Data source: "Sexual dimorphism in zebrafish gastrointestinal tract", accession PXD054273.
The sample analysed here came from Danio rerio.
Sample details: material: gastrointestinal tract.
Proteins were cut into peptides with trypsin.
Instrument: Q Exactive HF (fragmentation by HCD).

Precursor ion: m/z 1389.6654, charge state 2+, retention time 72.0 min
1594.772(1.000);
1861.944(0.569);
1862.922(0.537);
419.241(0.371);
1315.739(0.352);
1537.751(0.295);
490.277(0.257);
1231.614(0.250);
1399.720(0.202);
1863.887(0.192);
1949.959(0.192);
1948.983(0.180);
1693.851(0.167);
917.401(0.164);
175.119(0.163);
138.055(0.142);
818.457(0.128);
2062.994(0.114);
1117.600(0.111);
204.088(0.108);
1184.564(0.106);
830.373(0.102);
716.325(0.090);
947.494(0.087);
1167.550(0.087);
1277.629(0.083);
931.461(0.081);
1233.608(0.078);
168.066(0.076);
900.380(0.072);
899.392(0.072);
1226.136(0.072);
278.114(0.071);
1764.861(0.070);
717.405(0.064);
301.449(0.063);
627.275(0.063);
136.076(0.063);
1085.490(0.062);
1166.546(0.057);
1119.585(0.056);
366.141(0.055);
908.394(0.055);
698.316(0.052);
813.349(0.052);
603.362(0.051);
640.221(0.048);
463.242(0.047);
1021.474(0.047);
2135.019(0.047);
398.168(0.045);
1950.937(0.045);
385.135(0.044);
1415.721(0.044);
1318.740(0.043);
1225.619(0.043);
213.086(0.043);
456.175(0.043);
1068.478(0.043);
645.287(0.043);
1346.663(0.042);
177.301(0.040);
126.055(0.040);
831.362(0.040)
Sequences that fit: {"LFDGPDANSPAVGPYC(cam)GLETNIAPFR": "very strong, 99%"}
Molecular formula: C124H184N32O39S; Calculated monoisotopic mass: 2777.3119 Da; From protein: Cubilin (cubn, A0A8M9PME6); Observed mass: 2777.316 Da; Stretches of unproven order: L1-D6, P14-Y15, G17-L18, P24-F25
Marked peaks: 136.08 is immonium Y, 175.12 is y1, 213.09 is internal PD, 385.14 is internal DGPD, 398.17 is internal PDAN, 419.24 is y3, 490.28 is y4, 603.36 is y5, 627.28 is b6-H2O, 645.29 is b6, 698.32 is b7-H2O, 716.33 is b7, 717.41 is y6, 813.35 is b8-NH3, 818.46 is y7, 830.37 is b8, 899.39 is b9-H2O, 900.38 is b9-NH3, 917.40 is b9, 931.46 is y17++, 947.49 is y8, 1085.49 is b11, 1117.60 is y10, 1166.55 is b12-H2O, 1184.56 is b12, 1277.63 is y11, 1537.75 is y13, 1594.77 is y14, 1693.85 is y15, 1764.86 is y16, 1861.94 is y17, 2062.99 is y19